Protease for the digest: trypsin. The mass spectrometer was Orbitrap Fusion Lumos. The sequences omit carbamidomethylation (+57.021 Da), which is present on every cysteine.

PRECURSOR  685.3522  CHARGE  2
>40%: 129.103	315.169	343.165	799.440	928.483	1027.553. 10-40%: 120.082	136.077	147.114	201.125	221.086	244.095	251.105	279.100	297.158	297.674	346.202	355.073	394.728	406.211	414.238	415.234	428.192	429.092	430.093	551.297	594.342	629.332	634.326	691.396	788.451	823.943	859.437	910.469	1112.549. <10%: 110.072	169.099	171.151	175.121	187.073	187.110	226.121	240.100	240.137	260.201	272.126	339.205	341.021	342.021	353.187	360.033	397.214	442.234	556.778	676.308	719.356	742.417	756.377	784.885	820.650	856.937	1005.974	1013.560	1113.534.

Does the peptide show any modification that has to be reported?
Modifications to report: none.

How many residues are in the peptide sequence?
14 residues long.

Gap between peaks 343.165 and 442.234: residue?
The residue mass of valine (V) is 99.068, which matches the gap of 99.069.

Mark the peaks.
y10 1027.553, y9 928.483, y8 799.440, y1-18 129.103, b4 343.165, a4 315.169, b3 244.095, y6 629.332, y4 415.234, a5 414.238, y1 147.114, y9-18 910.469, b2 187.073, y7 742.417, b5 442.234, internal DGV 272.126

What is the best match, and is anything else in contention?
ADGVVEGIDVNGPK [confident]